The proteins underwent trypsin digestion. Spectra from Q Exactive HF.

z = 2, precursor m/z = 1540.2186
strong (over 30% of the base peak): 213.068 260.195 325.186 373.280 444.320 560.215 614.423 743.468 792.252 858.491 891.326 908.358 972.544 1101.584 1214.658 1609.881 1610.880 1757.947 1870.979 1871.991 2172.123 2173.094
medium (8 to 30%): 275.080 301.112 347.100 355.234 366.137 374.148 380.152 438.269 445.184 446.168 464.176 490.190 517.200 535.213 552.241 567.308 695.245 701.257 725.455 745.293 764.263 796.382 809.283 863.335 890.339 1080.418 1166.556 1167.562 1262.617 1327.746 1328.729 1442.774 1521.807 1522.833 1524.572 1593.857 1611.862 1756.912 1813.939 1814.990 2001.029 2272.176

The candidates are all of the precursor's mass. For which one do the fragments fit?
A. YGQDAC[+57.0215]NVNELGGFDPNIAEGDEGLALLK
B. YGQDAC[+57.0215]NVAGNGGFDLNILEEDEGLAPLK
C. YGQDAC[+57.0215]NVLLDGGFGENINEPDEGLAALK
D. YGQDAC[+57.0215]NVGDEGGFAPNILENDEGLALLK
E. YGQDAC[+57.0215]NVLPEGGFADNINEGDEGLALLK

D fits best. Count of matched b and y ions: 12 for A, 7 for B, 7 for C, 20 for D and 12 for E.

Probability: 0.99
Ion assignments: 260.195 is y2, 373.280 is y3, 444.320 is y4, 614.423 is y6, 743.468 is y7, 858.491 is y8, 972.544 is y9, 1101.584 is y10, 1214.658 is y11, 1327.746 is y12, 1609.881 is y15, 1813.939 is y17, 1870.979 is y18, 2172.123 is y21, 464.176 is b4, 535.213 is b5, 695.245 is b6, 809.283 is b7, 908.358 is b8, 1080.418 is b10, 725.455 is y7-H2O, 1521.807 is y14-NH3, 446.168 is b4-H2O, 517.200 is b5-H2O, 792.252 is b7-NH3, 890.339 is b8-H2O, 891.326 is b8-NH3, 1524.572 is b15-NH3, 275.080 is int. C[+57.0215]N, 301.112 is int. GQD, 325.186 is int. PNI, 347.100 is int. DAC[+57.0215], 355.234 is int. GLAL, 374.148 is int. C[+57.0215]NV, 438.269 is int. PNIL, 445.184 is int. AC[+57.0215]NV, 1610.880 is y15 iso1, 1871.991 is y18 iso1